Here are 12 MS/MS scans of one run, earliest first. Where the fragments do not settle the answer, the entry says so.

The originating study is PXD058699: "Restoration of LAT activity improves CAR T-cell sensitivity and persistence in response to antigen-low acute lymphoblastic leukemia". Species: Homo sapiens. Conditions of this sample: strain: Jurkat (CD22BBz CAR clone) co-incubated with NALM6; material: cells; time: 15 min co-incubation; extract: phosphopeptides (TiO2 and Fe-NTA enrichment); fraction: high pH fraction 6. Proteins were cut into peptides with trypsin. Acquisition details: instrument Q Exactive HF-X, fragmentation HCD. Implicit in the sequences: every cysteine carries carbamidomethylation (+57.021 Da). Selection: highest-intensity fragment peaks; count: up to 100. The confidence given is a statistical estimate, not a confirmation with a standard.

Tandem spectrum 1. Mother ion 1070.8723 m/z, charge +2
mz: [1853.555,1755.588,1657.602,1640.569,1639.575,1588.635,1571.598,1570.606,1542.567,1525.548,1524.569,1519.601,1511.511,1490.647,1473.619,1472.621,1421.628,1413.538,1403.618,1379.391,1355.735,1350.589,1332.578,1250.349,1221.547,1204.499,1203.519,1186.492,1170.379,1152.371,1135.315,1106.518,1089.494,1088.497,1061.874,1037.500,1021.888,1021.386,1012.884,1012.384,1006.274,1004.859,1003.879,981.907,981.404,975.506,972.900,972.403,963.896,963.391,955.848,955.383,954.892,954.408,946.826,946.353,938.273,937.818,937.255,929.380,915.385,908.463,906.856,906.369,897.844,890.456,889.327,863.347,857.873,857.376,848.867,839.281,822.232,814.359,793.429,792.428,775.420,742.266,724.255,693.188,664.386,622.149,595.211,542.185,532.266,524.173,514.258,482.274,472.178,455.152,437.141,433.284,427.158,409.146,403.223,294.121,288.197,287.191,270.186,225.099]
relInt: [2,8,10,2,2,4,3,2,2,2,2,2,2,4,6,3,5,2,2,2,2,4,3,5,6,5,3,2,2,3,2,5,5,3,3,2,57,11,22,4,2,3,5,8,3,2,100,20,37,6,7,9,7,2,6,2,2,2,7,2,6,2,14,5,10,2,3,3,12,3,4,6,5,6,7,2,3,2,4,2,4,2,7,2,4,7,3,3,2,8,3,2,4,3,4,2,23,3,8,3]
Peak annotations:
y2 +HK[Label:2H(4)]	288.197
y3 +D	403.223
y4 +E	532.266
y5 +K[Label:2H(4)]	664.386
y6 +E	793.429
y7 +D	908.463
y8 +E	1037.500
y9 +S[Phospho]	1204.499
y12 +AED	1519.601
y15++ +SHS[Phospho]	955.848
b4	455.152
b5 +S[Phospho]	622.149
b6 +A	693.188
b7 +E	822.232
b8 +D	937.255
b15	1853.555
y2-H2O	270.186
y4-H2O	514.258
y6-H2O	775.420
y9-H3PO4	1106.518
y9-H2O	1186.492
y10-H3PO4	1221.547
y11-H3PO4	1350.589
y12-H3PO4	1421.628
y13-H3PO4	1588.635
y14-H3PO4++	863.347
y15-H3PO4++	906.856
y16-NH3++	1004.859
b4-H2O	437.141
b5-H3PO4	524.173
b6-H3PO4	595.211
b7-H3PO4	724.255
b8-H3PO4	839.281
b9-H3PO4	1006.274
b10-H3PO4	1135.315
b11-H3PO4	1250.349
b12-H3PO4	1379.391
b13-H3PO4	1511.511
b14-H3PO4	1640.569
b15-H3PO4	1755.588
b16-H3PO4++	946.826
a4	427.158
parent-H3PO4++	1021.888
parent-H2O++	1061.874
Proposed peptides:
1. DDSHS[Phospho]AEDS[Phospho]EDEK[Label:2H(4)]EDHK[Label:2H(4)] 90%

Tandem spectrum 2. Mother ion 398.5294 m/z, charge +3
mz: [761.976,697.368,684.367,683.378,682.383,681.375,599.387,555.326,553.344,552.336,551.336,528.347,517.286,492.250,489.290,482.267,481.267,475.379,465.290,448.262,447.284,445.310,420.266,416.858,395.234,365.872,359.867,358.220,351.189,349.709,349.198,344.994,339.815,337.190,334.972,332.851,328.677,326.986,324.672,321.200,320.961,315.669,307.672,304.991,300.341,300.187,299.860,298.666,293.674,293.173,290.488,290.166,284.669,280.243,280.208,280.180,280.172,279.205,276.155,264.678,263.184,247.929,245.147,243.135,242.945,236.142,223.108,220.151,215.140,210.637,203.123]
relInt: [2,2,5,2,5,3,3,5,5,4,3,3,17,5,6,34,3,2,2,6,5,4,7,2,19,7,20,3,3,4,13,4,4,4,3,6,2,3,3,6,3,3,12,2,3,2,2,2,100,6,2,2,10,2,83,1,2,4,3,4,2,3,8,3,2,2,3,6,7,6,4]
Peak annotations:
y2 +VR[Label:13C(6)]	280.208
y3 +D	395.234
y4 +S	482.267
y5++ +P	290.166
b2 +GR[Label:13C(6)]	220.151
b4 +EV	448.262
y2-NH3	263.184
y6-H3PO4++	324.672
b2-NH3	203.123
b5-H3PO4	517.286
b6-H3PO4++	307.672
b7-H3PO4++	351.189
a3	321.200
a4	420.266
parent-H3PO4+++	365.872
Proposed peptides:
1. GR[Label:13C(6)]EVS[Phospho]PSDVR[Label:13C(6)] 99%

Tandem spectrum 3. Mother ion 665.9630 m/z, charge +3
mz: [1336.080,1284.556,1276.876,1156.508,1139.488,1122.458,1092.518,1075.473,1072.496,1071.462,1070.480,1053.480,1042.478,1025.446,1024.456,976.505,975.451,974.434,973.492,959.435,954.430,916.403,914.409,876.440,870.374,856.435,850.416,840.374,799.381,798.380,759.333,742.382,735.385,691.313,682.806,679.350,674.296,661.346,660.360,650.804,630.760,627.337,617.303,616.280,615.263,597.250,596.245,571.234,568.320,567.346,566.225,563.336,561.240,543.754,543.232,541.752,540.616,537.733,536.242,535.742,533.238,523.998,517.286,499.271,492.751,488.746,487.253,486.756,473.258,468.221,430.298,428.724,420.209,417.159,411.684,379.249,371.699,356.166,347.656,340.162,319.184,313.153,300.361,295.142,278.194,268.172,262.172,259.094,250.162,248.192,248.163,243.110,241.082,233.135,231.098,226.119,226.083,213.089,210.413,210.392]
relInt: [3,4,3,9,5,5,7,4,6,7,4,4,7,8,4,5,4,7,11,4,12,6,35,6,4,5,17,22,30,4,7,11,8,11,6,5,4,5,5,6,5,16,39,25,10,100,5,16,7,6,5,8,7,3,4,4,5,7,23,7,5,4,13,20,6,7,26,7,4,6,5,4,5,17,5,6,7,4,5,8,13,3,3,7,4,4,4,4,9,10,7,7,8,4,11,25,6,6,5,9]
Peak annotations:
y3 +VEK[Label:2H(4)]	379.249
y5 +TM[Oxidation]	627.337
y7 +GD	799.381
y8 +D	914.409
y9 +Q	1042.478
y10 +N	1156.508
y11 +Q	1284.556
y12++ +P	691.313
b2 +SR[Label:13C(6)]	250.162
b3 +S[Phospho]	417.159
b5 +PT	615.263
b7 +PQ	840.374
b8 +N	954.430
y2-H2O	262.172
y5-CH4SO	563.336
y7-CH4SO	735.385
y8-CH4SO	850.416
y9-H2O	1024.456
y9-NH3	1025.446
y10-CH4SO	1092.518
y10-NH3	1139.488
y12-NH3++	682.806
b2-NH3	233.135
b3-H3PO4	319.184
b5-H3PO4	517.286
b5-H2O	597.250
b6-H2O++	347.656
b7-H3PO4	742.382
b7-H3PO4++	371.699
b7-H2O++	411.684
b8-H3PO4	856.435
b8-H3PO4++	428.724
b9-H3PO4++	492.751
internal PQ	226.119
internal QN	243.110
internal PQN	340.162
internal PQNQ	468.221
Proposed peptides:
1. SR[Label:13C(6)]S[Phospho]PTPQNQDGDTM[Oxidation]VEK[Label:2H(4)] 98%

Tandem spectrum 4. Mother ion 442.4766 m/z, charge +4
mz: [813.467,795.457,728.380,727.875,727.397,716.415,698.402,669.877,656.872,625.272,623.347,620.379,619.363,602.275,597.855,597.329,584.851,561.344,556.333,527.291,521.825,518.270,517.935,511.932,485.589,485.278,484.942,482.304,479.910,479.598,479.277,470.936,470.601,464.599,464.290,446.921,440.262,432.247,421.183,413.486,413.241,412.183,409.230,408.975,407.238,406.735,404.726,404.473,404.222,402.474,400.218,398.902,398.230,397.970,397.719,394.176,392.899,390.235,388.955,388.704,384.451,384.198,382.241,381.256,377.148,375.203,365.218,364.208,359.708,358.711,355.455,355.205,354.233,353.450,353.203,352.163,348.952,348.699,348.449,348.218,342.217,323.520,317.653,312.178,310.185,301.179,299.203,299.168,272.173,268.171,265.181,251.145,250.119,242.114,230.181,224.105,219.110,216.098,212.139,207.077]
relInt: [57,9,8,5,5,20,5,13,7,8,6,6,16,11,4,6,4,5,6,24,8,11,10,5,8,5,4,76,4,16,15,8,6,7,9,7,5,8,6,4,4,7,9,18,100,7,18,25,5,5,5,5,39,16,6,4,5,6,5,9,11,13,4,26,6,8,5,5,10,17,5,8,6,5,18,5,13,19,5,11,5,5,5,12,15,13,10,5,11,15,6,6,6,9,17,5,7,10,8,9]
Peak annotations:
y2 +SR[Label:13C(6)]	268.171
y3 +L	381.256
y4 +T	482.304
y5 +H	619.363
y5++	310.185
y6 +P	716.415
y6++	358.711
y7 +P	813.467
y7++	407.238
y9++ +PK[Label:2H(4)]	521.825
y9+++	348.218
y13++	727.875
y13+++	485.589
y14+++ +P	517.935
y14++++	388.704
b2 +QS	216.098
y2-NH3	251.145
y4-H2O	464.290
y5-H2O++	301.179
y6-H2O	698.402
y7-H2O	795.457
y7-H2O++	398.230
y10-H3PO4++	556.333
b4-H2O	352.163
internal SPG-H2O	224.105
internal PK[Label:2H(4)]	230.181
internal SPG	242.114
internal PK[Label:2H(4)]PPH	561.344
y14++++ isotope	388.955
y14+++ isotope	518.270
y13++ isotope	728.380
Proposed peptides:
1. QSPGSTS[Phospho]PK[Label:2H(4)]PPHTLSR[Label:13C(6)] 90%

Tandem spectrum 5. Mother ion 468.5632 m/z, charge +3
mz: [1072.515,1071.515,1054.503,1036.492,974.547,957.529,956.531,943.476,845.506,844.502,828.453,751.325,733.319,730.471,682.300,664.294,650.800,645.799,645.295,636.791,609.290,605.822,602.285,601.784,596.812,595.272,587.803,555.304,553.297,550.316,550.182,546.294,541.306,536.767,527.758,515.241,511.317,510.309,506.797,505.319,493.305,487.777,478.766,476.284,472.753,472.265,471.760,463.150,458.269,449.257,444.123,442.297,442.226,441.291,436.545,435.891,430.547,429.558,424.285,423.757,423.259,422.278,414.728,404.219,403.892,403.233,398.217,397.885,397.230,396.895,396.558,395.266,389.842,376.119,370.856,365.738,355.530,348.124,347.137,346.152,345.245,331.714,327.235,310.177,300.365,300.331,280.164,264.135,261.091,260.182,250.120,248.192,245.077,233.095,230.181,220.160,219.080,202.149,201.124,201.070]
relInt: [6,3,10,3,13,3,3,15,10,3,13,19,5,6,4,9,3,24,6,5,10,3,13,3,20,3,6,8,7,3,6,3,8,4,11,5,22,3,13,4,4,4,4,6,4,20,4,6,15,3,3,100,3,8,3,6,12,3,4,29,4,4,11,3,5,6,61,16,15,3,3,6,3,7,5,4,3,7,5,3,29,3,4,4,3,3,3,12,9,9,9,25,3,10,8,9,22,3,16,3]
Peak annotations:
y2 +PK[Label:2H(4)]	248.192
y3 +P	345.245
y4 +P	442.297
y5 +S[Phospho]	609.290
y7 +SK[Label:2H(4)]	828.453
y7++	414.728
y8 +D	943.476
y9 +E	1072.515
y9++	536.767
y10++ +M	602.285
y11++ +S	645.799
b2 +LS	201.124
y2-H2O	230.181
y3-H2O	327.235
y4-H2O	424.285
y5-H3PO4	511.317
y7-H3PO4	730.471
y7-H3PO4++	365.738
y8-H3PO4	845.506
y9-H3PO4	974.547
y9-H2O	1054.503
y9-H3PO4++	487.777
y9-H2O++	527.758
y10-H3PO4++	553.297
y11-H3PO4++	596.812
y11-H2O++	636.791
internal SM-H2O	201.070
internal SK[Label:2H(4)]-H2O	202.149
internal SM	219.080
internal SK[Label:2H(4)]	220.160
internal ME-CO	233.095
internal ED	245.077
internal ME	261.091
internal SME	348.124
internal MED	376.119
internal SMED	463.150
Proposed peptides:
1. LSMEDSK[Label:2H(4)]S[Phospho]PPPK[Label:2H(4)] 98%

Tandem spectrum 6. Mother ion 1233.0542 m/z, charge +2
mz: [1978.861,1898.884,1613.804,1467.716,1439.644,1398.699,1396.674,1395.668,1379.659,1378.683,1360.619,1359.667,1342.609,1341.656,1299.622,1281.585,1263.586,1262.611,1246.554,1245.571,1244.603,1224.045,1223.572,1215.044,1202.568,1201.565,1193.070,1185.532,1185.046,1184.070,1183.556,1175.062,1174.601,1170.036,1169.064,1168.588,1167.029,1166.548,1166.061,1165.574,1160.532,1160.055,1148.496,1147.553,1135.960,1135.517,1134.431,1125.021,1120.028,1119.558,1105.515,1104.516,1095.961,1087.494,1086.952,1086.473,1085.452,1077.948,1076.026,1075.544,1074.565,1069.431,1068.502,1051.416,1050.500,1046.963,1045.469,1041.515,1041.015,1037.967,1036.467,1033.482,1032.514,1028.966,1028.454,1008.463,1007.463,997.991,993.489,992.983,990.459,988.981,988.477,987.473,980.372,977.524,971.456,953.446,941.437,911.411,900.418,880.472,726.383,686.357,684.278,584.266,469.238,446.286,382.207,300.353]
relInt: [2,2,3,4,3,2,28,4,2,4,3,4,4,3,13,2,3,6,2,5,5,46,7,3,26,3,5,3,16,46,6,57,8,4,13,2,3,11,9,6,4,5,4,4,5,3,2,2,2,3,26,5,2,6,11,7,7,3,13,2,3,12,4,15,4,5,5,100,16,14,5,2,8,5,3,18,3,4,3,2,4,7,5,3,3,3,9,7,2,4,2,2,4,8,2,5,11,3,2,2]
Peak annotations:
y3 +CAK[Label:2H(4)]	382.207
y4 +S	469.238
y5 +D	584.266
y8 +PTE	911.411
y9 +P	1008.463
y10 +P	1105.515
y11 +P	1202.568
y12 +P	1299.622
y13 +P	1396.674
y14 +A	1467.716
y18++	992.983
y19++ +P	1041.515
y20++ +S[Phospho]	1125.021
b9	1069.431
y9-H2O	990.459
y11-NH3	1185.532
y13-NH3	1379.659
y19-H2O++	1032.514
y20-H3PO4++	1076.026
b8-H3PO4	900.418
b9-H3PO4	971.456
b9-H2O	1051.416
b10-H3PO4	1068.502
b12-H3PO4	1262.611
b13-H3PO4	1359.667
b13-H2O	1439.644
b18-H3PO4	1898.884
b18-H2O	1978.861
parent-H3PO4++	1184.070
parent-H2O++	1224.045
internal PPR[Label:13C(6)]EEA	686.357
y18++ isotope	993.489
Proposed peptides:
1. ESS[Phospho]PPR[Label:13C(6)]EEAPPPPPPTEDSCAK[Label:2H(4)] 98%

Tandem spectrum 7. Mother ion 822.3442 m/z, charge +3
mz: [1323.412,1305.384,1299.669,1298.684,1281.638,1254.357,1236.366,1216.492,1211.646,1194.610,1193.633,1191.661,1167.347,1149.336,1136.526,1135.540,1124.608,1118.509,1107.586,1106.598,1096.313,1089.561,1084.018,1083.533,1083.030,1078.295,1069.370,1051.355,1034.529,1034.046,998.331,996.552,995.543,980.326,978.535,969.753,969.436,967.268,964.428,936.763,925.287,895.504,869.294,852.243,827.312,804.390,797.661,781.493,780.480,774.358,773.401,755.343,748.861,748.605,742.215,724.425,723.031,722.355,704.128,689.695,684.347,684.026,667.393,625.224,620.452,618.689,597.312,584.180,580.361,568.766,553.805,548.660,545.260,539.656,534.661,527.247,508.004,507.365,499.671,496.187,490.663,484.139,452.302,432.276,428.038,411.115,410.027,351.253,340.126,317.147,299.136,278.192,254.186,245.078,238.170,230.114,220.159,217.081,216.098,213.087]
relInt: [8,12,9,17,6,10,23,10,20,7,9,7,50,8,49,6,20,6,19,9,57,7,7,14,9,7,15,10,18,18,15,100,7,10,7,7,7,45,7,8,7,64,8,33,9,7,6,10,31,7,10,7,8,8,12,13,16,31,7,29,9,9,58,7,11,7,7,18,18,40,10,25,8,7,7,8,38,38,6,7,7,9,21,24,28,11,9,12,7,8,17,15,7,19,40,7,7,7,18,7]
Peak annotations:
y2 +SK[Label:2H(4)]	238.170
y3 +I	351.253
y4 +T	452.302
y5 +Q	580.361
y6 +S	667.393
y7 +L	780.480
y8 +D	895.504
y9 +T	996.552
y10 +Q	1124.608
y11 +S	1211.646
y12 +S	1298.684
b3 +DSH	340.126
b7	852.243
b8 +D	967.268
b8++	484.139
b9 +E	1096.313
b9++	548.660
b10 +A	1167.347
b10++	584.180
y2-H2O	220.159
y9-H2O	978.535
y10-H2O	1106.598
y10-NH3	1107.586
y10-H2O++	553.805
y11-H2O	1193.633
y11-NH3	1194.610
y12-NH3	1281.638
b6-H3PO4	625.224
b8-H3PO4	869.294
b9-H3PO4	998.331
b9-H2O	1078.295
b9-H3PO4++	499.671
b9-H2O++	539.656
b10-H3PO4	1069.370
b10-H2O	1149.336
b11-H2O	1236.366
b11-H2O++	618.689
b12-H2O	1323.412
internal SQ	216.098
internal SE	217.081
internal QT	230.114
internal ED	245.078
internal SQT-H2O	299.136
internal SQT	317.147
Proposed peptides:
1. DSHS[Phospho]SEEDEASSQTDLSQTISK[Label:2H(4)] 55%
2. DSHSS[Phospho]EEDEASSQTDLSQTISK[Label:2H(4)] 40%

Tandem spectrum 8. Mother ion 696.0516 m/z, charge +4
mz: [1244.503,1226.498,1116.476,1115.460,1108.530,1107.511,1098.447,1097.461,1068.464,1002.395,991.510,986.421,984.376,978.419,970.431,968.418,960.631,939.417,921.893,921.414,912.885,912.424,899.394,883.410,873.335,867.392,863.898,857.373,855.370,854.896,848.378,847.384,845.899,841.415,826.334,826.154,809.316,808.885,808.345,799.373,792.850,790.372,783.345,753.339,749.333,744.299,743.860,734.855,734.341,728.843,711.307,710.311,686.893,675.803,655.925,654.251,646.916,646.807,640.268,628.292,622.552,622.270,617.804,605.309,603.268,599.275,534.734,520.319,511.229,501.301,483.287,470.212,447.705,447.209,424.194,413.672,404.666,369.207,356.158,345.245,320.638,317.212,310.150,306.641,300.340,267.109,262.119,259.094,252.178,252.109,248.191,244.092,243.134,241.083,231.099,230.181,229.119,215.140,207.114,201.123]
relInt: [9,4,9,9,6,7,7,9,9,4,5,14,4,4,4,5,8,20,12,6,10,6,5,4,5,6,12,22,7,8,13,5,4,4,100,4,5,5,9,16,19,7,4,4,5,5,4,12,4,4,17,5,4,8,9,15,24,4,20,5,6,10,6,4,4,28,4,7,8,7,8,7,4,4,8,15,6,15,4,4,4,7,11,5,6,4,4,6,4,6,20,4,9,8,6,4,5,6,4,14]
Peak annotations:
y2 +PK[Label:2H(4)]	248.191
y5 +PSS[Phospho]	599.275
y9	1107.511
y11++ +NE	675.803
y12++ +F	749.333
y13++ +S	792.850
y14++ +E	857.373
y15++ +E	921.893
b3 +TAH	310.150
b4 +N	424.194
b5 +S	511.229
b6 +E	640.268
b6++	320.638
b7 +A	711.307
b7++	356.158
b8 +D	826.334
b8++	413.672
b9 +L	939.417
b9++	470.212
b10 +E	1068.464
b10++	534.734
y2-H2O	230.181
y3-H3PO4	317.212
y5-H3PO4	501.301
y6-H2O	710.311
y13-H3PO4++	743.860
y15-H2O++	912.885
b8-NH3	809.316
b8-H2O++	404.666
b9-H2O	921.414
internal DL-CO	201.123
internal LE-CO	215.140
internal DL	229.119
internal EE-CO	231.099
internal EE-H2O	241.083
internal LE	243.134
internal NE	244.092
internal HN	252.109
internal EE	259.094
internal FN	262.119
internal EH	267.109
Proposed peptides:
1. TAHNSEADLEESFNEHELEPSS[Phospho]PK[Label:2H(4)] 95%
2. TAHNSEADLEESFNEHELEPS[Phospho]SPK[Label:2H(4)] 5%

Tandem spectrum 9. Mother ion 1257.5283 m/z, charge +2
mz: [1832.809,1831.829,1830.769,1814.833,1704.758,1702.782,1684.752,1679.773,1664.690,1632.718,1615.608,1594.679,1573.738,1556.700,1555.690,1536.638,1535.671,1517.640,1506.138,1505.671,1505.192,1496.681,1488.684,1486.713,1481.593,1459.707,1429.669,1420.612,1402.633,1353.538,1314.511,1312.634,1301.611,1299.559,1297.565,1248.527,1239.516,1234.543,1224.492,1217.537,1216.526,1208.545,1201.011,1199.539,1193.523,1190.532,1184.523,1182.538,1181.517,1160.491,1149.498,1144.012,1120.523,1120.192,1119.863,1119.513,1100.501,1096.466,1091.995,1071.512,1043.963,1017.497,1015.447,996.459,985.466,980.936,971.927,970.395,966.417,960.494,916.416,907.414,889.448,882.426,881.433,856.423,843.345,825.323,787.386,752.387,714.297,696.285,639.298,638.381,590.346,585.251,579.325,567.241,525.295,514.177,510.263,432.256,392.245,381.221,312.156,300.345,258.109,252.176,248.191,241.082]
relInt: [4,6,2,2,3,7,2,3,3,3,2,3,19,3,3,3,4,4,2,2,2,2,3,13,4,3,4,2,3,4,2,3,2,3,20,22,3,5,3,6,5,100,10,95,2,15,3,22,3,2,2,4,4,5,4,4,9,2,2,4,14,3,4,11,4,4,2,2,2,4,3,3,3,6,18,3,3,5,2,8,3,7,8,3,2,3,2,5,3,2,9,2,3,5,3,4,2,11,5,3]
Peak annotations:
y2 +AR[Label:13C(6)]	252.176
y3 +E	381.221
y4 +E	510.263
y5 +E	639.298
y6 +L	752.387
y7 +E	881.433
y8 +D	996.459
y9 +W	1182.538
y10 +D	1297.565
y11 +K[Label:2H(4)]	1429.669
y12 +G	1486.713
y13 +S	1573.738
y14 +E	1702.782
y15 +E	1831.829
y15++	916.416
y16++ +E	980.936
y19++ +LGS[Phospho]	1149.498
y13-NH3	1556.700
y14-H2O	1684.752
y15-H2O++	907.414
y16-H2O++	971.927
y17-H3PO4++	1015.447
y18-H3PO4++	1043.963
y19-H3PO4++	1100.501
y20-H3PO4++	1144.012
b3-H2O	312.156
b6-H3PO4	585.251
b7-H3PO4	714.297
b8-H3PO4	843.345
b11-H3PO4	1119.513
b12-H3PO4	1234.543
b12-H2O	1314.511
b13-H3PO4	1420.612
b14-H2O	1615.608
b15-H3PO4	1664.690
parent-H3PO4++	1208.545
parent-H2O++	1248.527
b11-H3PO4 isotope	1120.523
Proposed peptides:
1. ESLGS[Phospho]EEESGK[Label:2H(4)]DWDELEEEAR[Label:13C(6)] 99%

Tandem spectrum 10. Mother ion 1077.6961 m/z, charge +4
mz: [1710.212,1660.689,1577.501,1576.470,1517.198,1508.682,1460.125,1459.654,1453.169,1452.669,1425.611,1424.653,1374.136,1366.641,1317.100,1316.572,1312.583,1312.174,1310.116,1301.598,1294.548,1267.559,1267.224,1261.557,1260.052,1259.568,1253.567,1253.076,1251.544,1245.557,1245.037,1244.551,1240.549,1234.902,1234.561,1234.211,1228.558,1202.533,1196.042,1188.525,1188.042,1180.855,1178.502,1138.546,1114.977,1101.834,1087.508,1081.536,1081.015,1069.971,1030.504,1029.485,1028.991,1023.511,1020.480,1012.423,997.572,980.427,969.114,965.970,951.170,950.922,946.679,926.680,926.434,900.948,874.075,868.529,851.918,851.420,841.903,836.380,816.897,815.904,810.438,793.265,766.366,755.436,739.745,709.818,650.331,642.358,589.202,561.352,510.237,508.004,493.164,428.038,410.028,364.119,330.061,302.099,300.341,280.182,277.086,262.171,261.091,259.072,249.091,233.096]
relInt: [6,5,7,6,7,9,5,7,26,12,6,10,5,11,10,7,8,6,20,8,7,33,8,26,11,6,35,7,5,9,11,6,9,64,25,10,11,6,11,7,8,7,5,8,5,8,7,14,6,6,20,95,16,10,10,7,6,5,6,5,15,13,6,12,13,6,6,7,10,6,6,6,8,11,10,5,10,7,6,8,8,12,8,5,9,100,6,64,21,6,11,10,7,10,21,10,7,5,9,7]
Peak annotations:
y2 +EK[Label:2H(4)]	280.182
y4 +DD	510.237
y5 +K[Label:2H(4)]	642.358
y6 +I	755.436
y7 +L	868.529
y8 +E	997.572
y17++	1023.511
y18++ +D	1081.015
y19++ +D	1138.546
y20++ +D	1196.042
y21++ +D	1253.567
y22++ +L	1310.116
y23++ +L	1366.641
y25++ +GD	1452.669
y26++ +E	1517.198
b2 +M[Oxidation]E	277.086
b3 +S	364.119
b4 +E	493.164
b8	793.265
b15	1576.470
y2-H2O	262.171
y21-H2O++	1244.551
y21-NH3++	1245.037
y22-NH3++	1301.598
y26-NH3++	1508.682
b2-H2O	259.072
b6-H2O	589.202
a2	249.091
internal ADD	302.099
y25++ isotope	1453.169
Proposed peptides:
1. M[Oxidation]ESEGGADDS[Phospho]AEEGDLLDDDDNEDR[Label:13C(6)]GDDQLELIK[Label:2H(4)]DDEK[Label:2H(4)] 98%

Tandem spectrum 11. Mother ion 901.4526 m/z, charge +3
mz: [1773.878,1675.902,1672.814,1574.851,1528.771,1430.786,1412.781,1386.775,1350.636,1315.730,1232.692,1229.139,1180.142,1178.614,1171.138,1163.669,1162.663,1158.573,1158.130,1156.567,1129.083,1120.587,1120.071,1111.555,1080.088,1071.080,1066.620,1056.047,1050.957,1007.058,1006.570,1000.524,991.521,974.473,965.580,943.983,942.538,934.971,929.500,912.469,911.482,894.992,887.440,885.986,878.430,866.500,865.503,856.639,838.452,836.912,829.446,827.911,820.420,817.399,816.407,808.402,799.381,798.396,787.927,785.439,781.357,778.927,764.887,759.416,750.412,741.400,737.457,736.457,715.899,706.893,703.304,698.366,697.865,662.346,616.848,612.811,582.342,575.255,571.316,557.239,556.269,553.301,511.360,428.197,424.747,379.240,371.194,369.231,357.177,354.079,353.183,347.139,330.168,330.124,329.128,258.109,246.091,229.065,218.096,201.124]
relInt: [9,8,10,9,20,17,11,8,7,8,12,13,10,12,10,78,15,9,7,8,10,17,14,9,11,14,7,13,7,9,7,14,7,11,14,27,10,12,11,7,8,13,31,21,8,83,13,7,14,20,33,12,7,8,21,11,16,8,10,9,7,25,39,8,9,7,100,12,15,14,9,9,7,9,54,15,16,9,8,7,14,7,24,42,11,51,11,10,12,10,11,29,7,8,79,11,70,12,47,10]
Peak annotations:
y3 +PTR[Label:13C(6)]	379.240
y4 +K[Label:2H(4)]	511.360
y6 +PE	737.457
y6++	369.231
y7 +E	866.500
y8 +V	965.580
y9 +T	1066.620
y10 +P	1163.669
y10++	582.342
y13 +PTS[Phospho]	1528.771
y13++	764.887
y14++ +S	808.402
y15 +G	1672.814
y15++	836.912
y16 +T	1773.878
y16++	887.440
y17++ +L	943.983
y18++ +L	1000.524
y20++ +EQ	1129.083
y21++ +V	1178.614
y22++ +T	1229.139
b2 +NM	246.091
b3 +T	347.139
b5 +VE	575.255
b6 +Q	703.304
b7 +L	816.407
y7-H2O++	424.747
y11-H3PO4	1232.692
y11-H3PO4++	616.848
y13-H3PO4	1430.786
y13-H3PO4++	715.899
y14-H3PO4++	759.416
y15-H3PO4	1574.851
y15-H3PO4++	787.927
y15-H2O++	827.911
y16-H3PO4	1675.902
y16-H3PO4++	838.452
y16-H2O++	878.430
y17-H3PO4++	894.992
y17-H2O++	934.971
y18-H2O++	991.521
y19-NH3++	1056.047
y20-H3PO4++	1080.088
y20-H2O++	1120.071
y22-H3PO4++	1180.142
b2-NH3	229.065
b3-H2O	329.128
b4-H2O	428.197
b5-H2O	557.239
b7-H2O	798.396
b7-NH3	799.381
b8-H2O	911.482
b11-H2O	1156.567
a2	218.096
internal TV	201.124
internal EQ	258.109
internal TVE	330.168
internal EQL-H2O	353.183
internal VEQ	357.177
internal EQL	371.194
Proposed peptides:
1. NMTVEQLLTGSPTS[Phospho]PTVEPEK[Label:2H(4)]PTR[Label:13C(6)] 99%

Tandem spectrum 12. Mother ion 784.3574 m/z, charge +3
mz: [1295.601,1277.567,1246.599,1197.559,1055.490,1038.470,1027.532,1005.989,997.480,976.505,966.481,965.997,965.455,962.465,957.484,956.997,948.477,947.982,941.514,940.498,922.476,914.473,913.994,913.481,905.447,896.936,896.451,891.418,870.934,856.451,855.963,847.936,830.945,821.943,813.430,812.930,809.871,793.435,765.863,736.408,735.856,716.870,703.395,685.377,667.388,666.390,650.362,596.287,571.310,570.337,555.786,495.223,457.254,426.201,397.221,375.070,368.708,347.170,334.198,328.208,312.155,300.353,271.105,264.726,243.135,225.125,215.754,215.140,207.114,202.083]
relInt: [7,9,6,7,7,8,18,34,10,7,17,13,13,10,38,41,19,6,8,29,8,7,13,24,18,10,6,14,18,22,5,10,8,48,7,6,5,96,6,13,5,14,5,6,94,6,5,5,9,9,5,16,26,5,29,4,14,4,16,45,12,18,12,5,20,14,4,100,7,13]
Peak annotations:
y2 +FR[Label:13C(6)]	328.208
y3 +E	457.254
y4 +L	570.337
y5 +P	667.388
y5++	334.198
y7 +GS[Phospho]	891.418
y8 +F	1038.470
y12++	765.863
y14++ +PL	870.934
b2 +EL	243.135
y5-NH3	650.362
y6-H3PO4	736.408
y6-H3PO4++	368.708
y7-H3PO4	793.435
y7-H3PO4++	397.221
y8-H3PO4	940.498
y9-H3PO4	1027.532
y12-H3PO4++	716.870
y14-H3PO4++	821.943
y15-H3PO4++	905.447
y16-H3PO4++	962.465
y17-H3PO4++	1005.989
b2-H2O	225.125
b3-H2O	312.155
b4-H2O	426.201
b8-H2O	965.455
a2	215.140
internal SN	202.083
Proposed peptides:
1. ELSNS[Phospho]PLR[Label:13C(6)]ENSFGS[Phospho]PLEFR[Label:13C(6)] 99%